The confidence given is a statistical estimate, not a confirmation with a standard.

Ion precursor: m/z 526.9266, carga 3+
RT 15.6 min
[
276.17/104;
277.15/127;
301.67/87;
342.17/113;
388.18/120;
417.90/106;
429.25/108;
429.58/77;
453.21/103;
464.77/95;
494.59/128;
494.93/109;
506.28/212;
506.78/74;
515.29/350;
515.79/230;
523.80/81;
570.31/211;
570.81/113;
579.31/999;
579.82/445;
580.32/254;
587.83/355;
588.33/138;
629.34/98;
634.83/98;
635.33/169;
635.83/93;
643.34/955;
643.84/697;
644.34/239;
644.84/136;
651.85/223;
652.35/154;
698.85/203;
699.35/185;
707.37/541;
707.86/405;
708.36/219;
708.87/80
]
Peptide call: KDC(+57.02)PTGRITQQQF
Estimated confidence: firm, 99%
Other contenders: n/a
Error: -2.6 ppm
Cleavages seen: 7 of 12
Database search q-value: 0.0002
Measured neutral mass: 1577.758 Da
Stretches of unproven order: K1-C3, P4-T5, G6-I8
Peak annotations:
276.17 y2-H2O
277.15 y2-NH3
301.67 b5++
429.58 b11+++
464.77 b8++
515.29 b9++
579.31 b10++
588.33 y10++
643.34 b11++
707.37 b12++

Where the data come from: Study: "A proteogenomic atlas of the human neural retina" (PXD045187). The sample derives from Homo sapiens. Recorded for this sample: material: neural retina; clinical group: healthy (no visual impairment). The proteins underwent chymotrypsin digestion. Analysis was carried out on timsTOF Pro 2. MS2 resolution: low (0.5 m/z tolerance).